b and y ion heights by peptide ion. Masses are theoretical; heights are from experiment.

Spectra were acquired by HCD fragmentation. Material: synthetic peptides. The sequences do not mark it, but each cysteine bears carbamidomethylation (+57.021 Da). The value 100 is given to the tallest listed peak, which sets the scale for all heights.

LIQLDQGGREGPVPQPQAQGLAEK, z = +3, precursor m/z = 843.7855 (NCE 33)
147.113	4	y1
227.175	3	b2
347.193	2	y3
355.234	4	b3
517.298	2	y5
583.812	2	y11++
716.394	3	y7
825.446	5	b8
843.452	100	b16++
844.452	43	y8
909.977	3	y18++
941.505	13	y9
974.006	2	y19++
1031.519	4	y20++
1088.061	4	y21++
1110.590	2	b10
1166.616	4	y11
1167.612	3	b11
1363.733	3	b13

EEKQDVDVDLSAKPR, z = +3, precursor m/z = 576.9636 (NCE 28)
175.119	6	y1
236.156	4	y4++
259.092	5	b2
272.172	21	y2
279.672	30	y5++
336.214	60	y6++
387.187	3	b3
393.727	20	y7++
400.267	18	y3
422.688	4	b7++
443.261	28	y8++
471.304	42	y4
472.222	4	b8++
500.775	15	y9++
515.246	6	b4
529.735	14	b9++
550.309	18	y10++
558.336	100	y5
586.278	6	b10++
607.822	34	y11++
630.273	5	b5
671.420	28	y6
671.852	37	y12++
729.341	5	b6
735.899	19	y13++
786.447	42	y7
844.368	18	b7
885.515	5	y8
943.437	4	b8
1000.542	8	y9
1058.464	29	b9

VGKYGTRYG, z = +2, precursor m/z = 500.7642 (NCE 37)
157.097	3	b2
285.192	2	b3
422.719	8	y7++
448.255	8	b4
451.230	12	y8++
496.251	5	y4
553.273	46	y5
716.336	100	y6
844.431	10	y7
901.453	22	y8

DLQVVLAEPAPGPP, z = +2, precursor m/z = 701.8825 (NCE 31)
116.071	53	y1
213.123	83	y2
229.118	47	b2
270.145	20	y3
357.177	45	b3
367.198	100	y4
456.245	31	b4
535.287	20	y6

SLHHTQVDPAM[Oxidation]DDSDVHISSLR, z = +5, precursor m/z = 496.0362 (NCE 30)
175.119	8	y1
201.123	11	b2
338.182	5	b3
352.677	8	b6++
356.709	26	y6++
402.212	6	b7++
406.243	23	y7++
459.725	100	b8++
462.267	40	y4
463.756	5	y8++
464.214	4	y12+++
475.241	4	b4
507.272	24	y9++
508.251	42	b9++
520.244	3	y14+++
543.770	28	b10++
564.786	17	y10++
575.351	31	y5
622.299	38	y11++
695.817	12	y12++
704.347	17	b6
712.410	24	y6
803.416	3	b7
811.478	6	y7
918.443	22	b8